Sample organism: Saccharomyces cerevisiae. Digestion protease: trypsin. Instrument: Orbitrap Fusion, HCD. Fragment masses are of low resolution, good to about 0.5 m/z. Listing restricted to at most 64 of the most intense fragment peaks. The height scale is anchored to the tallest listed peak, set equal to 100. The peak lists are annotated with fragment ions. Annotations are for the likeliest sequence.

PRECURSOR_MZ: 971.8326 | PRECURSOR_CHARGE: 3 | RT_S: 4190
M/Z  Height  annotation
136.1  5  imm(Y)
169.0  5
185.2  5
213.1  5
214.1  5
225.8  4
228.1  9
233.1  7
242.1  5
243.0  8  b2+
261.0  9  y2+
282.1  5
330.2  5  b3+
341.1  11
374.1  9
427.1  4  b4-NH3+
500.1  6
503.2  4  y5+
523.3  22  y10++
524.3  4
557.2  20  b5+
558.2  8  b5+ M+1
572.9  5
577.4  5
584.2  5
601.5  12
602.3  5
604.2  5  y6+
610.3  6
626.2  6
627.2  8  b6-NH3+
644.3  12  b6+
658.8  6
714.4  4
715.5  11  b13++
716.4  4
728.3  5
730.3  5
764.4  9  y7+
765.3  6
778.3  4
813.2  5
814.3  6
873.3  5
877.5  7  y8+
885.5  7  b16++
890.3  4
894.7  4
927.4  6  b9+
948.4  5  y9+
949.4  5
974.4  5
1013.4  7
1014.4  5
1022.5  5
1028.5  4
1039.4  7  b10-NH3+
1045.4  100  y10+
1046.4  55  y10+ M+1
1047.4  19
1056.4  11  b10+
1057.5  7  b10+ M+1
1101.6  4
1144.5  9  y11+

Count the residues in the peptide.
The peptide has 27 residues.

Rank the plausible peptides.
NQSNLSPSVEPYIVQLVPAIC[Carbamidomethyl]TNAGNK [0.99]

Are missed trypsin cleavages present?
None.

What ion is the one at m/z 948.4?
m/z 948.4, ion y9+, the last 9 residues (AICTNAGNK), charge 1+.

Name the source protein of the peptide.
Elongation factor 3A (YEF3, P16521), residues 76 to 102.

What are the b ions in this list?
b2, b3, b5, b6, b9, b10, b13 and b16.